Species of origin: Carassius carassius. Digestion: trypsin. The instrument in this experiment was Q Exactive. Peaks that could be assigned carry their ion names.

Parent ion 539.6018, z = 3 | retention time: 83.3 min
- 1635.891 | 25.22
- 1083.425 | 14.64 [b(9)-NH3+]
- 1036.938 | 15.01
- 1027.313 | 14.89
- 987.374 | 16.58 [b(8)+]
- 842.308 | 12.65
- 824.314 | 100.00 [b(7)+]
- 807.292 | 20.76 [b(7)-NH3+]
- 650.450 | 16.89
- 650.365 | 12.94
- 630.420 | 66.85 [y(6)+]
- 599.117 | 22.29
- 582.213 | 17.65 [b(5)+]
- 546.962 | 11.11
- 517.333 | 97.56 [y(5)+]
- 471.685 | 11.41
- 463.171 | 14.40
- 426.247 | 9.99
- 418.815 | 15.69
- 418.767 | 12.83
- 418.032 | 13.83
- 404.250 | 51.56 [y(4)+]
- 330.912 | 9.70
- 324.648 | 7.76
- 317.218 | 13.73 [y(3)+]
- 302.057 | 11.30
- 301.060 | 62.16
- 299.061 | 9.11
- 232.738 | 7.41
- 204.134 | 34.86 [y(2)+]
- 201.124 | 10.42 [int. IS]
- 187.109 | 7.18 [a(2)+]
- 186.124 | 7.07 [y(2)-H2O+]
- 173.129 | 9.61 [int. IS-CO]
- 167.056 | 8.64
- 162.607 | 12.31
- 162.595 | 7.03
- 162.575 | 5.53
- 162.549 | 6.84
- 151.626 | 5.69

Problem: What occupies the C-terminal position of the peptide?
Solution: Lysine [K].

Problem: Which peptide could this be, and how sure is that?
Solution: DVHDDQNYLISLGK - confident

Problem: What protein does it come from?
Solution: Flotillin (LOC113060005, A0A6P6LLQ0, Carassius auratus), residues 153 to 166.

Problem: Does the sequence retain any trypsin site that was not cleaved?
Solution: None present.

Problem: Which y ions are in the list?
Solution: y2, y3, y4, y5 and y6.

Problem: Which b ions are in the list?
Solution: b5, b7 and b8.